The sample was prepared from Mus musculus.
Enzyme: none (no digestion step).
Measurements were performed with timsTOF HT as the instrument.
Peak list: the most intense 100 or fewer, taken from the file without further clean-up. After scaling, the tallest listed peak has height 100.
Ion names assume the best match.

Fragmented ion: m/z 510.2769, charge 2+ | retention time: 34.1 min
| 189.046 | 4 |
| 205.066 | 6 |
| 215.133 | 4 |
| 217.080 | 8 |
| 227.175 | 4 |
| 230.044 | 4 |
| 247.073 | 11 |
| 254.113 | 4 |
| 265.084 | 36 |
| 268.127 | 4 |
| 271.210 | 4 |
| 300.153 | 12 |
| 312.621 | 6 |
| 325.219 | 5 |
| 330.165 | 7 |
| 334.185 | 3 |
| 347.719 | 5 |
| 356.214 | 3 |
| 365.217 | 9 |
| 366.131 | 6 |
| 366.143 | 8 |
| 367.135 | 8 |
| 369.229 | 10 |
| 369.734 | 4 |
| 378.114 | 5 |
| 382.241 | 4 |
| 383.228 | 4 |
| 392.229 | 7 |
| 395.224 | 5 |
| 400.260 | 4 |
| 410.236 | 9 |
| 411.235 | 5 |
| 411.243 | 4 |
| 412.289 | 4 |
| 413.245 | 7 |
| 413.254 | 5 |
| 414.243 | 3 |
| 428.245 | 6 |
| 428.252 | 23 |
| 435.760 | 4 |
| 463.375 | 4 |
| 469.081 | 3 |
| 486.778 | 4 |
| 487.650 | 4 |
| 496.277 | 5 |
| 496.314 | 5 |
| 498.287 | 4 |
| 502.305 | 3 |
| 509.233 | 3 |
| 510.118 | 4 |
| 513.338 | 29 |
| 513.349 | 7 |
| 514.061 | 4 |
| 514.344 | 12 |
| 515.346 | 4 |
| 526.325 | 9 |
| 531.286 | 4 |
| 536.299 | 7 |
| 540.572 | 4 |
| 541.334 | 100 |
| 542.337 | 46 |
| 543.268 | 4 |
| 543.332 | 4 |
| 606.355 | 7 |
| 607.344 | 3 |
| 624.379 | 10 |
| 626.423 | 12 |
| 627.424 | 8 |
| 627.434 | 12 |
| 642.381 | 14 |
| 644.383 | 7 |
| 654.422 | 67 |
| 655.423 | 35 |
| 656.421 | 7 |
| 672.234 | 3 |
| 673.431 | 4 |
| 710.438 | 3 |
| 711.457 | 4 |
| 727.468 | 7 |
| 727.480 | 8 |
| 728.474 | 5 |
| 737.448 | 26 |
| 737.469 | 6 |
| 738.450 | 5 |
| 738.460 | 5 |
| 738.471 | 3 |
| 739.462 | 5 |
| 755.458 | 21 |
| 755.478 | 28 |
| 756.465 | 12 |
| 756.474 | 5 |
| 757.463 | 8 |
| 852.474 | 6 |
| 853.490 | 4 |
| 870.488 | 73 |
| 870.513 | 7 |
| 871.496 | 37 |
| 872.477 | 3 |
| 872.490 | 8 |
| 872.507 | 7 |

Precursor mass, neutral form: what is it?
1018.539 Da, which is the difference m/z − 1.00728 multiplied by 2.

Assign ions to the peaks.
y2 +DM = 265.084; y3 +T = 366.131; b4 = 428.252; b5 +I = 541.334; b6 +L = 654.422; b7 +T = 755.458; b8 +D = 870.488; y2-H2O = 247.073; b4-H2O = 410.236; b7-H2O = 737.448; b7-H2O(2+) = 369.229; b8-H2O = 852.474; a3 = 271.210; a5 = 513.338; a6 = 626.423; a7 = 727.468; int(TD) = 217.080; int(IL) = 227.175; int(GLE) = 300.153; int(LTD) = 330.165; int(LEI) = 356.214; b7-H2O(2+) M+1 = 369.734; b4-H2O M+1 = 411.243; a5 M+1 = 514.344; a5 M+2 = 515.346; b5 M+1 = 542.337; a6 M+1 = 627.424; b6 M+1 = 655.423; b6 M+2 = 656.421; a7 M+1 = 728.474; b7-H2O M+1 = 738.450; b7 M+1 = 756.465; b7 M+2 = 757.463; b8 M+1 = 871.496

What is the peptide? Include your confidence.
1. KGLEILTDM | almost certain